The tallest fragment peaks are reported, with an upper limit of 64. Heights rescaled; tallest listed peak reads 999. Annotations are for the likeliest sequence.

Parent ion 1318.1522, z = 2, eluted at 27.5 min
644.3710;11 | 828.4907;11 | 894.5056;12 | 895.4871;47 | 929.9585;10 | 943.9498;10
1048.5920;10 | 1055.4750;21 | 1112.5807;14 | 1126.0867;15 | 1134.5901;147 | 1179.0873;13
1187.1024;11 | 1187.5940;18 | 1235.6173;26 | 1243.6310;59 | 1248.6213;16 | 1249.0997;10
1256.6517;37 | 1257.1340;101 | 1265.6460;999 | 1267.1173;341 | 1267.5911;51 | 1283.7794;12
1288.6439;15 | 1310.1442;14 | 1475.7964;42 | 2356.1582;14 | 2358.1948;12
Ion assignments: y5 (644.37) | y7 +AL (828.49) | y20++ (1187.10) | b9 (1055.48) | y15-H2O++ (895.49) | y20-NH3 (2356.16) | y21-H2O++ (1235.62) | y20++ M+1 (1187.59)
Plausible peptides:
1. FDTTFESARPTQTH(+57.02)MALVQLER: 25%
2. FDTTFESARPTQTHM(+57.02)ALVQLER: 15%
Measured neutral mass: 2634.290 Da

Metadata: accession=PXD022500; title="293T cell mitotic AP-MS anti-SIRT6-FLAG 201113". The biological material was derived from Homo sapiens. Sample conditions: strain: HEK293T; material: cells; treatment: paclitaxel (mitotic arrest); time: mitosis; medium: DMEM with 10% fetal bovine serum; extract: anti-FLAG immunoprecipitation, in-gel digest. The protease used was trypsin. The mass spectrometer used was Q Exactive HF, with HCD as the fragmentation method.